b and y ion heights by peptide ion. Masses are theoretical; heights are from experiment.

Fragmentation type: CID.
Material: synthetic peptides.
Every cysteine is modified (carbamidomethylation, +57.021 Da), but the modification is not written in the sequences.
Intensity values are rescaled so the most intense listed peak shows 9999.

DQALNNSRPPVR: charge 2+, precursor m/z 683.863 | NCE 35
244.0928 [197] (b2)
274.1874 [11] (y2)
315.1299 [275] (b3)
356.2166 [25] (y6++)
371.2401 [28] (y3)
413.2381 [52] (y7++)
428.2140 [41] (b4)
450.2201 [92] (b8++)
468.2929 [1714] (y4)
470.2596 [69] (y8++)
526.8016 [89] (y9++)
542.2569 [28] (b5)
547.2729 [11] (b10++)
562.3202 [249] (y10++)
624.3940 [63] (y5)
626.3495 [9999] (y11++)
656.2998 [128] (b6)
711.4260 [72] (y6)
743.3318 [17] (b7)
825.4689 [38] (y7)
899.4330 [1167] (b8)
939.5119 [68] (y8)
996.4857 [10] (b9)
1052.5959 [30] (y9)
1093.5385 [5] (b10)
1123.6331 [29] (y10)
1192.6069 [529] (b11)

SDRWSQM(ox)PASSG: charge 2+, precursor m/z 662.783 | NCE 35
203.0663 [6] (b2)
250.1034 [704] (y3)
321.1405 [37] (y4)
359.1674 [504] (b3)
418.1932 [6552] (y5)
454.1900 [254] (b7++)
502.7164 [218] (b8++)
538.2349 [5317] (b9++)
545.2466 [995] (b4)
561.7535 [221] (y10++)
565.2286 [1618] (y6)
581.7509 [8891] (b10++)
619.2670 [137] (y11++)
625.2670 [2285] (b11++)
632.2787 [721] (b5)
693.2872 [416] (y7)
760.3373 [2367] (b6)
780.3193 [615] (y8)
907.3727 [9999] (b7)
966.3986 [565] (y9)
1004.4254 [77] (b8)
1075.4625 [3139] (b9)
1122.4996 [45] (y10)
1162.4946 [499] (b10)

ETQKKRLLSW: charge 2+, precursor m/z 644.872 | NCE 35
205.0972 [417] (y1)
231.0975 [7] (b2)
292.1292 [646] (y2)
308.1767 [14] (b5++)
359.1561 [92] (b3)
386.2272 [106] (b6++)
401.7503 [111] (y6++)
405.2133 [110] (y3)
442.7693 [203] (b7++)
465.7978 [447] (y7++)
487.2511 [1891] (b4)
499.3113 [824] (b8++)
518.2973 [252] (y4)
529.8271 [904] (y8++)
542.8273 [9999] (b9++)
580.3510 [1389] (y9++)
615.3461 [229] (b5)
674.3984 [984] (y5)
771.4471 [275] (b6)
802.4934 [1094] (y6)
884.5312 [274] (b7)
930.5883 [593] (y7)
997.6153 [551] (b8)
1058.6470 [193] (y8)
1084.6473 [339] (b9)
1159.6946 [105] (y9)

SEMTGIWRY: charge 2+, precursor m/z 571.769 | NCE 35
182.0812 [2339] (y1)
217.0819 [3405] (b2)
319.1765 [73] (y4++)
338.1823 [3037] (y2)
348.1224 [1482] (b3)
398.2110 [139] (y6++)
449.1701 [2851] (b4)
463.7313 [3662] (y7++)
481.2317 [7807] (b8++)
506.1915 [744] (b5)
524.2616 [9999] (y3)
528.2526 [345] (y8++)
619.2756 [3940] (b6)
637.3456 [2038] (y4)
694.3671 [5952] (y5)
795.4148 [5639] (y6)
805.3549 [1697] (b7)
926.4553 [5405] (y7)
961.4560 [4711] (b8)

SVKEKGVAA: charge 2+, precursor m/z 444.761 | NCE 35
161.0921 [1201] (y2)
187.1077 [2192] (b2)
223.1421 [160] (y5++)
260.1605 [122] (y3)
315.1845 [778] (b6++)
315.2027 [778] (b3)
317.1819 [481] (y4)
351.7109 [7978] (y7++)
364.7187 [1058] (b7++)
400.2372 [9999] (b8++)
572.3402 [524] (b5)
574.3195 [2496] (y6)
629.3617 [446] (b6)
702.4145 [4519] (y7)
728.4301 [1941] (b7)
799.4672 [600] (b8)
801.4828 [67] (y8)

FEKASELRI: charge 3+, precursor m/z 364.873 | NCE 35
132.1019 [2075] (y1)
201.1472 [227] (y3++)
203.1103 [60] (b3++)
238.6288 [256] (b4++)
265.6685 [72] (y4++)
277.1183 [1612] (b2)
282.1448 [983] (b5++)
288.2030 [1284] (y2)
309.1845 [387] (y5++)
346.6661 [2834] (b6++)
401.2871 [5331] (y3)
403.2082 [194] (b7++)
405.2133 [197] (b3)
408.7505 [7870] (y7++)
473.2718 [9999] (y8++)
476.2504 [463] (b4)
481.2587 [1555] (b8++)
530.3297 [1820] (y4)
563.2824 [316] (b5)
617.3617 [396] (y5)
688.3988 [638] (y6)
692.3250 [238] (b6)

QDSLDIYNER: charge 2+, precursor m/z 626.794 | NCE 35
175.1190 [9] (y1)
244.0928 [499] (b2)
304.1616 [479] (y2)
331.1248 [334] (b3)
405.1931 [30] (y6++)
418.2045 [2541] (y3)
444.2089 [276] (b4)
461.7351 [237] (y7++)
505.2511 [245] (y8++)
559.2358 [683] (b5)
562.7646 [148] (y9++)
581.2678 [9999] (y4)
672.3199 [552] (b6)
694.3519 [3950] (y5)
809.3788 [4887] (y6)
835.3832 [252] (b7)
922.4629 [744] (y7)
949.4261 [84] (b8)
1009.4949 [1640] (y8)
1078.4688 [134] (b9)
1124.5219 [198] (y9)

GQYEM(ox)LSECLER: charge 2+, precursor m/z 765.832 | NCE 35
304.1616 [1636] (y2)
349.1506 [763] (b3)
397.1791 [155] (y6++)
417.2456 [1228] (y3)
478.1932 [675] (b4)
527.2388 [284] (y8++)
577.2762 [5405] (y4)
591.7601 [230] (y9++)
625.2286 [1559] (b5)
673.2917 [7070] (y10++)
706.3188 [3537] (y5)
737.3210 [646] (y11++)
738.3127 [4331] (b6)
793.3509 [9999] (y6)
825.3447 [1761] (b7)
906.4349 [3625] (y7)
954.3873 [2810] (b8)
1053.4703 [3208] (y8)
1114.4180 [1077] (b9)
1182.5129 [3493] (y9)
1227.5021 [1631] (b10)
1345.5763 [2903] (y10)
1356.5447 [1893] (b11)

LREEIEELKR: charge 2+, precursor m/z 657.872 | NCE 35
270.1924 [1068] (b2)
303.2139 [269] (y2)
321.1845 [151] (b5++)
385.7058 [381] (b6++)
394.2372 [523] (y6++)
399.2350 [1268] (b3)
416.2980 [3174] (y3)
450.2271 [397] (b7++)
523.2798 [633] (y8++)
528.2776 [3369] (b4)
545.3406 [3662] (y4)
601.3304 [1781] (y9++)
641.3617 [9999] (b5)
674.3832 [817] (y5)
770.4043 [3227] (b6)
787.4672 [2739] (y6)
899.4469 [4458] (b7)
916.5098 [1224] (y7)
1012.5309 [1705] (b8)
1045.5524 [3122] (y8)
1140.6259 [9892] (b9)
1201.6536 [36] (y9)

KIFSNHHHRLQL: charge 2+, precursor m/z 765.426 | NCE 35
242.1863 [78] (b2)
260.1605 [32] (y2)
373.2445 [407] (y3)
389.2547 [281] (b3)
402.2354 [135] (y6++)
432.7274 [34] (b7++)
470.7648 [54] (y7++)
476.2867 [414] (b4)
501.2568 [93] (b8++)
527.7863 [456] (y8++)
529.3456 [3469] (y4)
571.3023 [937] (y9++)
579.3074 [2580] (b9++)
590.3297 [434] (b5)
635.8494 [3674] (b10++)
644.8365 [4294] (y10++)
666.4045 [7441] (y5)
699.8787 [9999] (b11++)
701.3785 [5307] (y11++)
727.3886 [2494] (b6)
803.4635 [5473] (y6)
864.4475 [3254] (b7)
940.5224 [2236] (y7)
1001.5064 [2614] (b8)
1054.5653 [803] (y8)
1141.5973 [1704] (y9)
1157.6075 [502] (b9)
1270.6915 [242] (b10)
1288.6658 [632] (y10)

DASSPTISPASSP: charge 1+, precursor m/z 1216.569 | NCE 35
361.1354 [19] (b4)
361.1718 [19] (y4)
458.1881 [1595] (b5)
458.2245 [1595] (y5)
545.2566 [3164] (y6)
559.2358 [14] (b6)
658.3406 [182] (y7)
672.3199 [796] (b7)
759.3519 [1568] (b8)
759.3883 [1568] (y8)
856.4047 [2778] (b9)
856.4411 [2778] (y9)
927.4418 [1042] (b10)
943.4731 [977] (y10)
1014.4738 [1961] (b11)
1030.5051 [515] (y11)
1101.5059 [9999] (b12)
1101.5422 [9999] (y12)